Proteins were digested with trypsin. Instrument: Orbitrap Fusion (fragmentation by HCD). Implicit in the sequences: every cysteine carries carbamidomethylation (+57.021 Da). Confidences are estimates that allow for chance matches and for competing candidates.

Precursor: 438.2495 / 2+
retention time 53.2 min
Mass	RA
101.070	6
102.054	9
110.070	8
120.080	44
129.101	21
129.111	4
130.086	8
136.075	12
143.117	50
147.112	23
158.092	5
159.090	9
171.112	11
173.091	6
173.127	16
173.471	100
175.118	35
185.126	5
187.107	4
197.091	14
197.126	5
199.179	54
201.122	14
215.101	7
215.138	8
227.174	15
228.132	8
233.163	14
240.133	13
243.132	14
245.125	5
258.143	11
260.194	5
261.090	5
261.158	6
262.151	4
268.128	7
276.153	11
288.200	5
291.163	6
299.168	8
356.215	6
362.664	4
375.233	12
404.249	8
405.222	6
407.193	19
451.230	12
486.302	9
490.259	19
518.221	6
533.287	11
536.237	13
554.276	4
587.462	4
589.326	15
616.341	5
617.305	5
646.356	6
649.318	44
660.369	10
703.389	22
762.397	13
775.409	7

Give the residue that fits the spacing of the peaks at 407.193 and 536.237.
The observed gap, 129.044, agrees with the residue mass of glutamate (E), 129.043.

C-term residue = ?
K, that is, lysine.

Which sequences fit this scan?
LLIEMEK
Certainty: 99%
Runners-up: nothing close

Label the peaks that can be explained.
102.054,imm. E
129.101,y1-H2O
130.086,y1-NH3
147.112,y1
199.179,a2
227.174,b2
258.143,y2-H2O
276.153,y2
356.215,int. LIE
407.193,y3
518.221,y4-H2O
536.237,y4
649.318,y5
762.397,y6

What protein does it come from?
creatine kinase (ROHU_021938, A0A498MSZ6), residues 407 to 413.